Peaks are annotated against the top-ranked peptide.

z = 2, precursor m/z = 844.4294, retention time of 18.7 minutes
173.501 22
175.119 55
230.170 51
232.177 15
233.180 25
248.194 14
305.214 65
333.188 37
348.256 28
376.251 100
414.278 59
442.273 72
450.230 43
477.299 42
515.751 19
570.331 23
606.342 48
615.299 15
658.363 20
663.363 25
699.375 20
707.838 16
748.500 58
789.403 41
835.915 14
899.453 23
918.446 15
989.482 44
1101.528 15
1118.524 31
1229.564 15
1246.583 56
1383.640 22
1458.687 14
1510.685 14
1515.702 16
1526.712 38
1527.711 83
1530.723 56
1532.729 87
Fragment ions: y1 = 175.119 | tag ion = 305.214 | a1 = 414.278 | b1 = 442.273 | b6²⁺ = 515.751 | b2 = 570.331 | b8²⁺ = 615.299 | y6 = 658.363 | b3 = 699.375 | b10²⁺ = 707.838 | y7 = 789.403 | p-NH3²⁺ = 835.915 | b5 = 899.453 | y8 = 918.446 | y9 = 989.482 | b7 = 1101.528 | y10 = 1118.524 | y11-NH3 = 1229.564 | y11 = 1246.583
Interpretation: (+304.21)-HQEAEMAQNAVR
Est. probability: 0.99
Other possibilities: n/a
Modifications: a TMTpro tag on the N-terminus
Formula: C63[13C]7H115N21[15N]2O23S
Calculated mass: 1686.8432 Da
Error: +0.6 ppm
Explained intensity: 42%
Bonds covered: 10 of 11
Source protein: Catenin beta-1 (Ctnnb1, Q9WU82)
Location: 475-486
Precursor neutral mass: 1686.844 Da

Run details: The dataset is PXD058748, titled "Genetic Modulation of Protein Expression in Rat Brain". Sample origin: Rattus norvegicus. Sample details: material: whole brain. Digestion enzyme: trypsin. These are HCD spectra acquired on Orbitrap Fusion.